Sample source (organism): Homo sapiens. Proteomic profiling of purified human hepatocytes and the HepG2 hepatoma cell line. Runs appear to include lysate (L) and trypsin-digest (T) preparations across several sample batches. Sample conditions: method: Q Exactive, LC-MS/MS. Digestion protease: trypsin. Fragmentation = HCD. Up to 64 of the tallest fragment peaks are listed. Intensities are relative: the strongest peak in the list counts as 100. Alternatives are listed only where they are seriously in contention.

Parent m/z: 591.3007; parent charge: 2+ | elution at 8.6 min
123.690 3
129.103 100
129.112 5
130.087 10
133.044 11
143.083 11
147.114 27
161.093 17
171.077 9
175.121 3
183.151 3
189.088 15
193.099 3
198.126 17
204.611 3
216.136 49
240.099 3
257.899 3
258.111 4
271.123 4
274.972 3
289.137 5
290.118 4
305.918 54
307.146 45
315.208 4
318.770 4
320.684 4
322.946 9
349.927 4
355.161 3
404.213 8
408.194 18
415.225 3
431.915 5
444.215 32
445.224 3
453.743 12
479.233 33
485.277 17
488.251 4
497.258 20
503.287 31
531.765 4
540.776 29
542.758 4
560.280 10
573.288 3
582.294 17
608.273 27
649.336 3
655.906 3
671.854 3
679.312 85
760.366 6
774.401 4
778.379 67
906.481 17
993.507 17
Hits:
#1 TSSKVAQ(deam)ATC(cam)K 99%
Chemical formula: C47H84N14O19S; Monoisotopic mass: 1180.5758 Da; Error: +9.4 ppm; Bond coverage: 10 of 10; Protein match: Hydroxymethylglutaryl-CoA lyase, mitochondrial (HMGCL, P35914); Protein's organism: Homo sapiens; Order not shown by the fragments: none
What each peak is:
y1-18 129.103
y6 679.312
y7 778.379
int(SK) 216.136
y2 307.146
y4 479.233
b5 503.287
y10^2 540.776
y5 608.273
y1 147.114
y9^2 497.258
y3 408.194
a2 161.093
precursor-18^2 582.294
int(SK-18) 198.126
b5-18 485.277
y9 993.507
y8 906.481
b2 189.088
y8^2 453.743
Imm-C(cam) 133.044
y1-17 130.087
b2-18 171.077
b4 404.213
y7-18 760.366
y2-18 289.137
b8 774.401
b3-18 258.111
y9-18^2 488.251
y2-17 290.118
y10-18^2 531.765
y8-17^2 445.224